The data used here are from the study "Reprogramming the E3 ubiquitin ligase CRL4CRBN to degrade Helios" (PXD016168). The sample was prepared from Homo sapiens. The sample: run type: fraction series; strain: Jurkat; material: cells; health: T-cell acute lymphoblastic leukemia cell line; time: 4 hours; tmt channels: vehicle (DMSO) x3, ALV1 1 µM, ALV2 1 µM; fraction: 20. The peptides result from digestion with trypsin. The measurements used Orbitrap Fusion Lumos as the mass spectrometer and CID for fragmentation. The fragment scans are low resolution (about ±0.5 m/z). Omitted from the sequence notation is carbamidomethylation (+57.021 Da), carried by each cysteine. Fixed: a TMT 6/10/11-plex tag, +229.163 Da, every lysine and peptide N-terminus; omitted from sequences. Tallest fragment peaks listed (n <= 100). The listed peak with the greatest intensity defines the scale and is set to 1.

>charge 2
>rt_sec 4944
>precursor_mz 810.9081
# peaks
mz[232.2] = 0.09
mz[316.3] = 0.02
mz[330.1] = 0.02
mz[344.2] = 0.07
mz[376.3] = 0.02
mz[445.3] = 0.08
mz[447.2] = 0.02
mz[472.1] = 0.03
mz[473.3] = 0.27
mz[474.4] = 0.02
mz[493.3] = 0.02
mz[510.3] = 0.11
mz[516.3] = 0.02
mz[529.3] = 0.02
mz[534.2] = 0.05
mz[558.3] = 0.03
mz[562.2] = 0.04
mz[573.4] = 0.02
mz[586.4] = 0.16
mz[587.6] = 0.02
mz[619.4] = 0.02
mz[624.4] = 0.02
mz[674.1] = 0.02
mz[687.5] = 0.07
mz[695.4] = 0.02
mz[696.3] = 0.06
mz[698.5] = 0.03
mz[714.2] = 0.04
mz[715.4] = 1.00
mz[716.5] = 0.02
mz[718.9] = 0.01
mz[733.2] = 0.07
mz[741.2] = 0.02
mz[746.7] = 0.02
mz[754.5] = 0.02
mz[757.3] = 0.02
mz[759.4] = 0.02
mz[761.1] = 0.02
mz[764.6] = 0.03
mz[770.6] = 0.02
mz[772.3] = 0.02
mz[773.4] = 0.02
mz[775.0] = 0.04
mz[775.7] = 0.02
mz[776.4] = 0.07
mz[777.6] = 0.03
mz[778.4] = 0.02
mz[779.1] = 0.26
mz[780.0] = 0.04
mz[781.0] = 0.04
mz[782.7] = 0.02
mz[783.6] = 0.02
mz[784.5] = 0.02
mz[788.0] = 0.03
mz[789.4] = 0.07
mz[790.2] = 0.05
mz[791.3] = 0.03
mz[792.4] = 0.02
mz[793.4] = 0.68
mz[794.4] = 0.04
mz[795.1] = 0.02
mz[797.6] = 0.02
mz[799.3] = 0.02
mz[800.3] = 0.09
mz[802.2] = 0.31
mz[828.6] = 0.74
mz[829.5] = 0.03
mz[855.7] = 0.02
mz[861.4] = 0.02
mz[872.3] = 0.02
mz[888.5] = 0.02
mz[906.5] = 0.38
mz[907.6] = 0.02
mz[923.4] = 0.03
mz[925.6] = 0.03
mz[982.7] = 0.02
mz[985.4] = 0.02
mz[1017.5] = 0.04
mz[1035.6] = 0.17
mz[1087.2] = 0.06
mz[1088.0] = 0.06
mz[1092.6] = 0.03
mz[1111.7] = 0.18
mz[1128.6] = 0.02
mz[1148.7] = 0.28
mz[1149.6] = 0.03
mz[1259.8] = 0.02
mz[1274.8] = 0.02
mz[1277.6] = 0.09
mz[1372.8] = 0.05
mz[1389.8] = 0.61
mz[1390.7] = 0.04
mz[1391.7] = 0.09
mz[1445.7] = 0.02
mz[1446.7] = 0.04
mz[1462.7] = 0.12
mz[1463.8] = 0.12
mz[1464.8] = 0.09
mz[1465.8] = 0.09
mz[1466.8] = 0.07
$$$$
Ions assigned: 232.2 (y2 +GR); 510.3 (y4 +YD); 696.3 (y6 +GQ[Deamidated]); 793.4 (y7 +P); 906.5 (y8 +I); 1035.6 (y9 +E); 1148.7 (y10 +L); 1277.6 (y11 +E); 344.2 (b1 +N); 473.3 (b2 +E); 586.4 (b3 +L); 715.4 (b4 +E); 828.6 (b5 +I); 925.6 (b6 +P); 1111.7 (b8 +GQ[Deamidated]); 1274.8 (b9 +Y); 1389.8 (b10 +D); 1446.7 (b11 +G); 776.4 (y7-17); 888.5 (y8-18); 1017.5 (y9-18); 1259.8 (y11-18); 698.5 (b4-17); 1372.8 (b10-17); 558.3 (a3); 687.5 (a4); 802.2 (prec-18^2+); 474.4 (b2 iso1); 587.6 (b3 iso1); 716.5 (b4 iso1); 777.6 (y7-17 iso1); 794.4 (y7 iso1); 829.5 (b5 iso1); 1149.6 (y10 iso1); 1390.7 (b10 iso1)
Likeliest peptide: NELEIPGQ[Deamidated]YDGR, probability 0.99
Modified residues: deamidation on Q8
Elemental formula: C67[13C]4H110N17[15N]O25
Calculated monoisotopic mass: 1619.7994 Da
Protein: DNA-dependent protein kinase catalytic subunit (PRKDC, P78527)
Protein's organism: Homo sapiens
Stretches of unproven order: G7-Q8